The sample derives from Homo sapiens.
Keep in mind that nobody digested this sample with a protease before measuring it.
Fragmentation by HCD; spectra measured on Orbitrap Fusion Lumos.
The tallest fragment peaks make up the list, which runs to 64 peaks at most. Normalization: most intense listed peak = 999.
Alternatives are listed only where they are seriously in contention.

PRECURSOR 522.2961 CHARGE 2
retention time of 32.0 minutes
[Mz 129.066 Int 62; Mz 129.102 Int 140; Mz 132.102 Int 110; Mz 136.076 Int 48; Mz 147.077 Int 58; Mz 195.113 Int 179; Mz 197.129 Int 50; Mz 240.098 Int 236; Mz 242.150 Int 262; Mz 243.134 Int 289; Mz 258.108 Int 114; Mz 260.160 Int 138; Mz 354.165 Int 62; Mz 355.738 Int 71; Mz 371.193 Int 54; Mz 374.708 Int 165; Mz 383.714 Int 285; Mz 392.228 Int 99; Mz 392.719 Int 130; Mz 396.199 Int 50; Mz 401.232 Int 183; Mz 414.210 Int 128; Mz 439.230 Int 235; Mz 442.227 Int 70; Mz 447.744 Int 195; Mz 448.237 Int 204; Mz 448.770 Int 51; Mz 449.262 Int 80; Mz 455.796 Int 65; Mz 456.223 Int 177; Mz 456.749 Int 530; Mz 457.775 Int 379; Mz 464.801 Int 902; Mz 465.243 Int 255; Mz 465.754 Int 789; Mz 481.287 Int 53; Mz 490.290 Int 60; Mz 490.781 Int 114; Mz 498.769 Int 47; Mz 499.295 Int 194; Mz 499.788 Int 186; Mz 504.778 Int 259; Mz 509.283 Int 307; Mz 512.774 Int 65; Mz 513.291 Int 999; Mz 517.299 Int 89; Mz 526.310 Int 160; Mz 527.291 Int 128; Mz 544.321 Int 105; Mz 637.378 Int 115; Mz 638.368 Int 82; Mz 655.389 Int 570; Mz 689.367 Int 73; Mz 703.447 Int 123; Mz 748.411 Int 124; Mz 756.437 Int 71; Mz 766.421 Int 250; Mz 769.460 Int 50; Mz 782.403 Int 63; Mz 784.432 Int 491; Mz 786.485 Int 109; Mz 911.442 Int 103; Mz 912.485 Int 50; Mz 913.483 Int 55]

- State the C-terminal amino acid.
  Leucine or isoleucine, written L/I.

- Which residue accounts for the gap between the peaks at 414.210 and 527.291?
  The separation is 113.081, consistent with leucine or isoleucine (L/I) at residue mass 113.084.

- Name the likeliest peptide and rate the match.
  #1 EQRLKEQL, confident, 99%

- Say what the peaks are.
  {"y1": 132.102, "y2": 260.160, "y4": 517.299, "y6": 786.485, "y7++": 457.775, "b2": 258.108, "b3": 414.210, "b4": 527.291, "b5": 655.389, "b6": 784.432, "b6++": 392.719, "b7": 912.485, "b7++": 456.749, "y2-H2O": 242.150, "y2-NH3": 243.134, "y3-H2O": 371.193, "y6-NH3": 769.460, "y7-H2O++": 448.770, "y7-NH3++": 449.262, "b2-H2O": 240.098, "b3-H2O": 396.199, "b4-H2O": 509.283, "b5-H2O": 637.378, "b5-NH3": 638.368, "b6-H2O": 766.421, "b6-H2O++": 383.714, "b7-H2O++": 447.744, "b7-NH3++": 448.237, "a6": 756.437, "prec-H2O++": 513.291, "b7 M+1": 913.483}

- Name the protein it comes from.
  CASP8 and FADD-like apoptosis regulator (CFLAR, O15519), residues 210 to 217.

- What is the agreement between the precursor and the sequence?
  Compared with the calculated m/z (522.2958), the error amounts to +0.5 ppm.

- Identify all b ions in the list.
  b2, b3, b4, b5, b6 and b7.